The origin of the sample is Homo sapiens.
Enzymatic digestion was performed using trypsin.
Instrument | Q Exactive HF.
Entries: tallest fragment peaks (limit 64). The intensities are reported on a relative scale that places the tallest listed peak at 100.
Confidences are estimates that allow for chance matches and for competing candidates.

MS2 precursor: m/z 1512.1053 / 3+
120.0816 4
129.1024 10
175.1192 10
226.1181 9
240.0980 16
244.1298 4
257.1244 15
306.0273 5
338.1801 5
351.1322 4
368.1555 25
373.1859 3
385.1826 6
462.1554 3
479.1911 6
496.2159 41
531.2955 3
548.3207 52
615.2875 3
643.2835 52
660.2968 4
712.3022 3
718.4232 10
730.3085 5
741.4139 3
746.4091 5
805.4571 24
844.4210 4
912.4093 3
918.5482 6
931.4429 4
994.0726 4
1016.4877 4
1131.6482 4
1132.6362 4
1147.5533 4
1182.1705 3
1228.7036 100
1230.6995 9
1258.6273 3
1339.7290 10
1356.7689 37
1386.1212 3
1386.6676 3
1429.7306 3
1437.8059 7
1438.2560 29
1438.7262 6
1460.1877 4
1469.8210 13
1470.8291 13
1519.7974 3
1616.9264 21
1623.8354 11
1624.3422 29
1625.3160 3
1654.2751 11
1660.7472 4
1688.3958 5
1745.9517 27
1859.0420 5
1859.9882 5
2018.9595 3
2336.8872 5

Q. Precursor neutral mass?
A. The neutral mass is 4533.294 Da, from (m/z − 1.00728) × 3.

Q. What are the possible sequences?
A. (-17.03)-QQQQFSSLDDKPQFPGASAEFIDKLEFIQPNVISGIPIYR
Conf.: near certain

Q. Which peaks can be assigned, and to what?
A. F immonium 120.0816, y1 175.1192, internal PQ 226.1181, b2 240.0980, internal DK 244.1298, internal QQ 257.1244, y2 338.1801, b3-NH3 351.1322, b3 368.1555, internal PQF 373.1859, internal QQQ 385.1826, b4-NH3 479.1911, b4 496.2159, y4-NH3 531.2955, y4 548.3207, a5 615.2875, b5 643.2835, b6-H2O 712.3022, y6 718.4232, b6 730.3085, y7 805.4571, b8-H2O 912.4093, y8 918.5482, y17 2+ 994.0726, y10 1131.6482, y11 1228.7036, y12-NH3 1339.7290, y12 1356.7689, b25-NH3 2+ 1386.6676, y13 1469.8210, y13 isotope 1470.8291, y14 1616.9264, y29 2+ 1623.8354, y29 2+ isotope 1624.3422, b14 1660.7472, y15 1745.9517, y16 1859.0420

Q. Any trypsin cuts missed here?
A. Cleavage did not occur after K24; the total is 1.

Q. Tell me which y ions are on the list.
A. y1, y2, y4, y6, y7, y8, y10, y11, y12, y13, y14, y15, y16, y17 and y29.

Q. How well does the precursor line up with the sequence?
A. Expected m/z 1512.1025; deviation +1.9 ppm.

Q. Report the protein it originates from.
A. 2-oxoisovalerate dehydrogenase subunit alpha, mitochondrial (BCKDHA, P12694), residues 41 to 80.